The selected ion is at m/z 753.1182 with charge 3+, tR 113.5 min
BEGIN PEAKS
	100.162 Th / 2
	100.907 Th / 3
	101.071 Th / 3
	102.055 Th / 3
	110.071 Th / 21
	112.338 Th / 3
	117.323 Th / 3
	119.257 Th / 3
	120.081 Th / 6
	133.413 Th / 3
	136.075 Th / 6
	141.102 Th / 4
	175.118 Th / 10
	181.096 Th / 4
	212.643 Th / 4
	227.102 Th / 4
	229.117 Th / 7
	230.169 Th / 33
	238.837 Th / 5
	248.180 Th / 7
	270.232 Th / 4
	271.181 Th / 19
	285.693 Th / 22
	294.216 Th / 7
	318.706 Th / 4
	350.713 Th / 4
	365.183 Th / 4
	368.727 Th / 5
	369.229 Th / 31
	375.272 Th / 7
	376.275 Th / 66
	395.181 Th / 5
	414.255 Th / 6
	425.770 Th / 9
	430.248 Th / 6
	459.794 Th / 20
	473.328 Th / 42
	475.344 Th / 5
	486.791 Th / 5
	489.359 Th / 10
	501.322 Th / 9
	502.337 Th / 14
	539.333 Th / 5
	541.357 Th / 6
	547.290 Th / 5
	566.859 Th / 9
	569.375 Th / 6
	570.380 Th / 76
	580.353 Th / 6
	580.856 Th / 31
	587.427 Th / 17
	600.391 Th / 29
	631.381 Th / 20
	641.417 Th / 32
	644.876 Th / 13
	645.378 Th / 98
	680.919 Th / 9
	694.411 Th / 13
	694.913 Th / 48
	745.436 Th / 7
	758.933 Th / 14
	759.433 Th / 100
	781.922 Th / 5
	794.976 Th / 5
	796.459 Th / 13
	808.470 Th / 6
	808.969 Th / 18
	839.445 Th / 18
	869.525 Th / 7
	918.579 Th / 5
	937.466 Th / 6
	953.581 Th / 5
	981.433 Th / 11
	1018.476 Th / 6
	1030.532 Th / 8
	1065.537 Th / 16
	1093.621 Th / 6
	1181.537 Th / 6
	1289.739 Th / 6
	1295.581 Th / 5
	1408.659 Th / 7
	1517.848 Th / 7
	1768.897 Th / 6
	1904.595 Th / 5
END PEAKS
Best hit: [+229.1629]-K[+229.1629]PFSIEEVEVAPPK[+229.1629]
Reliability: almost certain
Modified residues: a TMT 6/10/11-plex tag on the N-terminus, a TMT 6/10/11-plex tag on K1 and a TMT 6/10/11-plex tag on K14
Chemical formula: C97[13C]12H176N19[15N]3O28
Error: -0.5 ppm
Explained intensity: 56%
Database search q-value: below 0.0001
Species: Felis catus
Stretches of unproven order: P2-S4, I5-E6
Annotated peaks:
mz,ion
376.275,y1 +K[+229.1629]
473.328,y2 +P
570.380,y3 +P
285.693,y3 2+
641.417,y4 +A
869.525,y6 +EV
587.427,b1 +[+229.1629]-K[+229.1629]
294.216,b1 2+
918.579,b4 +PFS
459.794,b4 2+
580.856,b6 2+ +IE
1289.739,b7 +E
645.378,b7 2+
694.913,b8 2+ +V
1517.848,b9 +E
759.433,b9 2+
808.969,b10 2+ +V
229.117,EV internal
102.055,immonium E
120.081,immonium F
230.169,whole tag

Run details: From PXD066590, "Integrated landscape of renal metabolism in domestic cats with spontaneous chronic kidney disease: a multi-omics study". The analysed material came from Felis catus. Sample details: material: kidney cortex. Digested with trypsin. Instrument for these spectra: Orbitrap Fusion Lumos.